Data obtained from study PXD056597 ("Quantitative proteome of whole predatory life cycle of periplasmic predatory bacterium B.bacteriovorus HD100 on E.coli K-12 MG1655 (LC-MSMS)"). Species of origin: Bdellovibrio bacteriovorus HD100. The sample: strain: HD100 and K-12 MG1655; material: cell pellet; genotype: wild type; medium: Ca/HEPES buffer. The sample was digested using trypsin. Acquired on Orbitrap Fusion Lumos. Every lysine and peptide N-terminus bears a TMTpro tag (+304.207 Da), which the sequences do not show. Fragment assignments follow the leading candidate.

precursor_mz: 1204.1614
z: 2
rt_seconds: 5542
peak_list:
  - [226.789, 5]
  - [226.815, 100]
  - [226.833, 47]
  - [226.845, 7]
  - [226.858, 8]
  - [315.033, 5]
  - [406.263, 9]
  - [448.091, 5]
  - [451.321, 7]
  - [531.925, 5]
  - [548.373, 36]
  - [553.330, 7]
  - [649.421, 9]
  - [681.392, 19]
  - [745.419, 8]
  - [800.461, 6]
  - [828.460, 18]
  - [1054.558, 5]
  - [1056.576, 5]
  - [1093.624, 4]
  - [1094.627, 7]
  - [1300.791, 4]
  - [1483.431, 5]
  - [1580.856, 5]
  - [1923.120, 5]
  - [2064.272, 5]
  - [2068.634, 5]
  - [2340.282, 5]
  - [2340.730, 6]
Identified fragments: b1 406.26, y1 451.32, y2 548.37, b2 553.33, y3 649.42, b3 681.39, a4 800.46, b4 828.46, b6 1054.56, y7 1093.62
Proposed peptides:
1. TFQFPEIFPEAFTPK	99%
Theoretical neutral mass: 2406.3121 Da
Precursor mass error: -1.6 ppm
Cleavages seen: 9 of 14
Protein: Cytidine deaminase (cdd, Q6MKE7)
Species: Bdellovibrio bacteriovorus